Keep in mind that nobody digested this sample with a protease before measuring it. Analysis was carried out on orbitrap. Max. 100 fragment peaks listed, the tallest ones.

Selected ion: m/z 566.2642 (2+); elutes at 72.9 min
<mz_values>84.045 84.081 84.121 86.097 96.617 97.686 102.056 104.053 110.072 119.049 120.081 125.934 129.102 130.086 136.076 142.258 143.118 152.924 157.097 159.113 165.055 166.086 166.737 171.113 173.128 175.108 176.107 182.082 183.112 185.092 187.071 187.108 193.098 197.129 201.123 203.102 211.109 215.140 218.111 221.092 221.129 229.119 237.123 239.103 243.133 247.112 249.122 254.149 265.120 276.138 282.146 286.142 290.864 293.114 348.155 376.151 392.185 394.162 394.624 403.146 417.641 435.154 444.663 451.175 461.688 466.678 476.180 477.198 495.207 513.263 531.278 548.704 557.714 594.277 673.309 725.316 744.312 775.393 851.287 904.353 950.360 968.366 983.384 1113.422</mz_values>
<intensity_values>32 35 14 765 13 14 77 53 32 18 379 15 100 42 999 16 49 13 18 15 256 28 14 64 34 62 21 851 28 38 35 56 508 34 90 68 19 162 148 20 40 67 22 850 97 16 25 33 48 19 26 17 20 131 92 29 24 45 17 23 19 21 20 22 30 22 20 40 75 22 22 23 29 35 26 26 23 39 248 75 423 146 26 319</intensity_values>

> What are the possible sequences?
TTYEVEGIGY
Confidence: 0.99

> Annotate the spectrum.
84.045 (imm. E-H2O) | 86.097 (imm. L/I) | 102.056 (imm. E) | 136.076 (imm. Y) | 143.118 (GI-CO internal) | 171.113 (GI internal) | 175.108 (a2) | 182.082 (y1) | 185.092 (b2-H2O) | 187.071 (EG internal) | 201.123 (EV-CO internal) | 203.102 (b2) | 211.109 (EV-H2O internal) | 221.092 (y2-H2O) | 229.119 (EV internal) | 237.123 (TY-CO internal) | 239.103 (y2) | 265.120 (TY internal) | 286.142 (VEG internal) | 293.114 (YE internal) | 348.155 (b3-H2O) | 376.151 (TYE-H2O internal) | 394.162 (TYE internal) | 477.198 (b4-H2O) | 495.207 (b4) | 594.277 (b5)

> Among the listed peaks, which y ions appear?
y1 and y2.

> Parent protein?
Cystathionine beta-synthase (CBS, P35520), residues 299 to 308.

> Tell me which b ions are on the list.
b2, b4 and b5.